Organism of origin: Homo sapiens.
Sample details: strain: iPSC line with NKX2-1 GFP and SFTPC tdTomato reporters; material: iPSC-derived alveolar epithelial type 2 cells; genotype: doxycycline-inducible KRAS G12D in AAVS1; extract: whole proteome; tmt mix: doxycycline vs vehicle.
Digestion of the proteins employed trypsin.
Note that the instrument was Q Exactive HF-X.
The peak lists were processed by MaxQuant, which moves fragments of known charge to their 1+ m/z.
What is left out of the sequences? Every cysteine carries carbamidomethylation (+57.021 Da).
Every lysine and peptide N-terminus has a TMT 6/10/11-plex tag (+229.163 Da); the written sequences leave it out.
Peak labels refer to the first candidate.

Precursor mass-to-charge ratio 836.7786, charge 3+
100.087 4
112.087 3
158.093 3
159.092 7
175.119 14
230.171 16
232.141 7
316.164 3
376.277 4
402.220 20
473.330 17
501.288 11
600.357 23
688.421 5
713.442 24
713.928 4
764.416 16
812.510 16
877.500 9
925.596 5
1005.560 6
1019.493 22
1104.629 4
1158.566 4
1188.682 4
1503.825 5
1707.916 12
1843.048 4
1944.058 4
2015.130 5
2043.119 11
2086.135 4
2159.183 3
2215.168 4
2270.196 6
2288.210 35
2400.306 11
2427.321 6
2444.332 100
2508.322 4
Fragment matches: 112.087 (immonium R-NH3), 158.093 (y1-NH3), 159.092 (immonium W), 175.119 (y1), 230.171 (whole tag), 402.220 (b2), 501.288 (b3), 600.357 (b4), 713.442 (b5), 812.510 (b6), 925.596 (b7), 1019.493 (y10-CH4SO), 1944.058 (y18-CH4SO), 2043.119 (y19-CH4SO), 2086.135 (b18), 2508.322 (parent)
Peptide: GDVVIVLTGWRPGSGFTNTM[Oxidation]R, 85%; alternatively anything else, 15%
Mods: oxidation on M20
Theoretical neutral mass: 2507.3158 Da
Share of listed intensity explained: 40%
Bonds covered: 8 of 20
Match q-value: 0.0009
Source protein: Pyruvate kinase PKM (PKM, P14618)
Taxon: Homo sapiens
Neutral mass: 2507.314 Da
Residues the ladder does not order: G1-D2, T8-N18, T19-M20